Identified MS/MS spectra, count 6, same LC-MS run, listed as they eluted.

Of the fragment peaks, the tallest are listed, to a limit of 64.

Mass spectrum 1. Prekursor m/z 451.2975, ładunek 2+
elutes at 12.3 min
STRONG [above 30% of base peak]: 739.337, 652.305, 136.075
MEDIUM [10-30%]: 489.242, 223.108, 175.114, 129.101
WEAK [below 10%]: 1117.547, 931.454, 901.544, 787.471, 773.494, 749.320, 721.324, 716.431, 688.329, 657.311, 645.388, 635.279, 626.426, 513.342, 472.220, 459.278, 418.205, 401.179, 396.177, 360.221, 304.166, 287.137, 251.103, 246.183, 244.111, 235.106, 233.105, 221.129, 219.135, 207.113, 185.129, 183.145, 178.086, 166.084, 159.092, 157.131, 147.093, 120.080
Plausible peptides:
* KFLGPIVK - 90%
Peak labels: 120.08: Imm-F; 129.10: y1-18; 246.18: y2; 513.34: y5; 626.43: y6; 773.49: y7

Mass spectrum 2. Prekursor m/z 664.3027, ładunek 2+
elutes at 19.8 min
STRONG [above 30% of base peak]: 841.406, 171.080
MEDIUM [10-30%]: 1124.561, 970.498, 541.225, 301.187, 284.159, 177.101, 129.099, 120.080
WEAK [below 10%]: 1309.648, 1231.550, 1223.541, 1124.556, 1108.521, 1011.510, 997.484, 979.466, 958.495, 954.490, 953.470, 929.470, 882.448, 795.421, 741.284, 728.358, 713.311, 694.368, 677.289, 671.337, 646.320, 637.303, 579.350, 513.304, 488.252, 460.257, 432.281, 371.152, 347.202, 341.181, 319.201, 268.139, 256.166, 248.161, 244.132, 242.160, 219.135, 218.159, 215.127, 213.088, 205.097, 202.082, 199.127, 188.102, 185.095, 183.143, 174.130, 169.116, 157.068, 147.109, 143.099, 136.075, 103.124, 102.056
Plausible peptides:
* NSEDSTDFLTAK - 90%
Peak labels: 102.06: Imm-E; 120.08: Imm-F; 202.08: b2; 301.19: y3-18; 319.20: y3; 432.28: y4; 579.35: y5; 694.37: y6; 795.42: y7; 882.45: y8; 979.47: y9-18; 997.48: y9; 1108.52: y10-18

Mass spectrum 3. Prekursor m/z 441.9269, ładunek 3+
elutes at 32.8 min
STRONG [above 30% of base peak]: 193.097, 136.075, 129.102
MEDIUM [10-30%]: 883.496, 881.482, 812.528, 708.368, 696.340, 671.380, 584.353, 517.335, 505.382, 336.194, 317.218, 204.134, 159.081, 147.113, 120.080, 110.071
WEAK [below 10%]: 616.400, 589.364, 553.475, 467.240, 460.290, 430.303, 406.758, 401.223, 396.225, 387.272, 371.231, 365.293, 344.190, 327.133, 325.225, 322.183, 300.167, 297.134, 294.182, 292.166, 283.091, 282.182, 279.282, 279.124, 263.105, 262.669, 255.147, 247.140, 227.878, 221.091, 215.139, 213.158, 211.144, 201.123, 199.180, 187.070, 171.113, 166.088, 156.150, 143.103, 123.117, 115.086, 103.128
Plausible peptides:
* GYYKPVVSILGK - 99%
Peak labels: 129.10: y1-18; 136.08: Imm-Y; 147.11: y1; 193.10: a2; 204.13: y2; 221.09: b2; 317.22: y3; 325.23: int KPV; 371.23: int SILG; 406.76: y8(2+); 430.30: y4; 517.34: y5; 616.40: y6; 708.37: b6; 812.53: y8

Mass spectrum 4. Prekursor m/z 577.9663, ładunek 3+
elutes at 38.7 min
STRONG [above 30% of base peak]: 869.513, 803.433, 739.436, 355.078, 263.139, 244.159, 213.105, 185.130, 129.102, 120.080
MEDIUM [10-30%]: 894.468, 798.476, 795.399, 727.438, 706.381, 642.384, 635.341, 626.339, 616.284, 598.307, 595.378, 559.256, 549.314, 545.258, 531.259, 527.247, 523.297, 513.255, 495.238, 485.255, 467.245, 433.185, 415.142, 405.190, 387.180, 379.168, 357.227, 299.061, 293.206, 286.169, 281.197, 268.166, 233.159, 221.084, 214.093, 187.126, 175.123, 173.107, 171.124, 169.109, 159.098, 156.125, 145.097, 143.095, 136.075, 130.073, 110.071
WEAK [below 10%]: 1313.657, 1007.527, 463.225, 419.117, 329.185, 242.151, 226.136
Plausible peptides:
* ATETAAAVDVPALEM(ox)VK - 90%
Peak labels: 129.10: y1-18; 145.10: a2; 527.25: b6-18; 545.26: b6; 616.28: b7; 635.34: y5; 642.38: y6-64; 706.38: y6; 739.44: y7-64; 803.43: y7

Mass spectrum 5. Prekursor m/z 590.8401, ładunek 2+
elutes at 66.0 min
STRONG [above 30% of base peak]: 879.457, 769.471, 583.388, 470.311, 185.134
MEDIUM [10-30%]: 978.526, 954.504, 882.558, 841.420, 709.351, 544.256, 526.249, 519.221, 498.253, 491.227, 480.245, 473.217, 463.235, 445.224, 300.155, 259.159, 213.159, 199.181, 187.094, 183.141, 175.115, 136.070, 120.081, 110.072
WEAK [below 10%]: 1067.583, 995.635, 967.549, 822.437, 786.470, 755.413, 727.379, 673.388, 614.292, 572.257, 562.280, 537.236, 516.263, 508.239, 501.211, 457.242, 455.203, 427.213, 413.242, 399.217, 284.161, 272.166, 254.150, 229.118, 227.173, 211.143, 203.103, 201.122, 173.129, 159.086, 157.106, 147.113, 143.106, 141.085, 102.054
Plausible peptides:
* LLLNLFEYR - 90%
Peak labels: 102.05: Imm-E; 120.08: Imm-F; 199.18: a2; 227.17: b2; 614.29: y4; 727.38: y5; 841.42: y6; 954.50: y7; 1067.58: y8
Apparently also in the isolation window: ADLLWIPVVR, 2+, precursor 591.36. Ions: 300.16: b3; 413.24: b4; 470.31: y4; 583.39: y5; 769.47: y6; 882.56: y7; 995.64: y8

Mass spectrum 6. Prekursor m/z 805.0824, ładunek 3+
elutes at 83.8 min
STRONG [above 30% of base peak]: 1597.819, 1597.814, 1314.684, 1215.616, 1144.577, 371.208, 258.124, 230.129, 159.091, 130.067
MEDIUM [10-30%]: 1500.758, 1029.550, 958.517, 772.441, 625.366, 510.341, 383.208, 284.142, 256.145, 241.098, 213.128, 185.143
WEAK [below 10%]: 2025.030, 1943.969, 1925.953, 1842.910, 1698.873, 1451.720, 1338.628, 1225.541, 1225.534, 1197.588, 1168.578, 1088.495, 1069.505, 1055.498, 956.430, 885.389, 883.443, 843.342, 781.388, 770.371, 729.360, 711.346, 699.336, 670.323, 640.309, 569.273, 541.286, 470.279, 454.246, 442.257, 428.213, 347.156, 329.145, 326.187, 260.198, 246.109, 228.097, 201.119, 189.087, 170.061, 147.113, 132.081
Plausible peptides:
* WAIVTSGTPWVADAWFDHILK - 99%
Peak labels: 147.11: y1; 159.09: Imm-W; 189.09: int TS; 228.10: int TSG-18; 230.13: a2; 246.11: int TSG; 256.15: int PW-28; 258.12: b2; 260.20: y2; 284.14: int PW; 347.16: int TSGT; 371.21: b3; 383.21: int PWV; 454.25: int PWVA; 470.28: b4; 510.34: y4; 569.27: int PWVAD; 625.37: y5; 640.31: int PWVADA; 772.44: y6; 958.52: y7; 1029.55: y8; 1144.58: y9; 1215.62: y10; 1314.68: y11; 1500.76: y12; 1597.81: y13; 1698.87: y14; 1842.91: y16; 1925.95: y17-18; 1943.97: y17; 2025.03: y18-18

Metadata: Cleaved with trypsin.